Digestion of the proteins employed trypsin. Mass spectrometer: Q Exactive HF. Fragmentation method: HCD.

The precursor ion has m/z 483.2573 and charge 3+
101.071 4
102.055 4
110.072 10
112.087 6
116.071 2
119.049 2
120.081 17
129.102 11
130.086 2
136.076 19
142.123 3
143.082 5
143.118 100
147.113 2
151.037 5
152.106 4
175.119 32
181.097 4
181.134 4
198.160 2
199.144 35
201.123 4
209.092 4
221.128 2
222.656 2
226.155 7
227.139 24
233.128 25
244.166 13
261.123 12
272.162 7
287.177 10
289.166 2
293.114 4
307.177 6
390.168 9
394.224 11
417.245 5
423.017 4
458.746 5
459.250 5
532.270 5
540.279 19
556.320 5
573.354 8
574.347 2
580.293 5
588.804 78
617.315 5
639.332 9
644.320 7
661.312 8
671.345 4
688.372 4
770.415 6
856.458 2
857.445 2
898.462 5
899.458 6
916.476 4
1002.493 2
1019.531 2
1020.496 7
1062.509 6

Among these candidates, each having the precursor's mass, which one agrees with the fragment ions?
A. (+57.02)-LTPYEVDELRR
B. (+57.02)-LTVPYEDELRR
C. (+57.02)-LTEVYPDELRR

A - (+57.02)-LTPYEVDELRR.

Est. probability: 90%
Fragment assignments: a1 (143.118), y9 2+ (588.804), y1 (175.119), int(PY-CO) (233.128), y8 2+ (540.279), Y immonium (136.076), a2 (244.166), int(PY) (261.123), y6 2+ (394.224), y4 2+ (287.177), y10 2+ (639.332), int(PYE) (390.168), b5 (661.312), y4 (573.354), b2 (272.162), R-NH3 immonium (112.087), y8-NH3 (1062.509), y6-NH3 (770.415), y7-NH3 (899.458), y7 2+ iso1 (459.250), y9-NH3 2+ (580.293), b4 (532.270), y7-H2O (898.462), y7 2+ (458.746), y4-NH3 (556.320), int(YE) (293.114), y5-NH3 (671.345), y5 (688.372), y7 (916.476), E immonium (102.055), y3 2+ (222.656)